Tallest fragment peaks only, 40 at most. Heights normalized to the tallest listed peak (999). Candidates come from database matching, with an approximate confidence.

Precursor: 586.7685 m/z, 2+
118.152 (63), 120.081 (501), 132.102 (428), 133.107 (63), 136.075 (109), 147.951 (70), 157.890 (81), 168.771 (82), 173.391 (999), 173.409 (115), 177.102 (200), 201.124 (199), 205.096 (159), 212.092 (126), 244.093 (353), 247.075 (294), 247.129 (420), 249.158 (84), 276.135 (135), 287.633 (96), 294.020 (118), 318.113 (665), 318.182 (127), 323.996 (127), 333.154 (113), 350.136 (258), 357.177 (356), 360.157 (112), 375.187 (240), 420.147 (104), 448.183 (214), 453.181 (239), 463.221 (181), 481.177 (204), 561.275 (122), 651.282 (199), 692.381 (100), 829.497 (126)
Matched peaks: {"y1 +L": 132.102, "y2 +D": 247.129, "y3 +Q": 375.187, "b2 +MD": 247.075, "b3 +A": 318.113, "b4 +Y": 481.177, "b6 +LG": 651.282, "y3-H2O": 357.177, "a4": 453.181, "internal GF-CO": 177.102, "internal GF": 205.096, "internal QD": 244.093, "internal FQ": 276.135, "internal LGF": 318.182, "internal GFQ": 333.154, "internal DAY": 350.136, "internal GFQD": 448.183, "internal DAYL": 463.221, "immonium F": 120.081, "immonium Y": 136.075, "y1 M+1": 133.107}
Leading candidate: MDAYLGFQDL [near certain]
Modified residues: none
Monoisotopic mass: 1171.5220 Da
Error: +0.4 ppm
Explained intensity: 67%
Bond coverage: 7 of 9
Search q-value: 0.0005
Source protein: NAD-specific glutamate dehydrogenase (gdhB, A0A0D8FYP6)
Location: 1368-1377
Precursor neutral mass: 1171.522 Da
Stretches of unproven order: M1-D2, L5-G6

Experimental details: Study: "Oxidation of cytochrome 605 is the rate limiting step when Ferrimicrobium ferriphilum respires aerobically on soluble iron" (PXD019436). Taxon: Ferrimicrobium acidiphilum DSM 19497. Conditions of this sample: run type: fraction series; strain: DSM 19497; material: cells; fraction: basic reverse phase fraction 09. Enzyme used for proteolysis: trypsin. Instrument and fragmentation method: Orbitrap Fusion, HCD.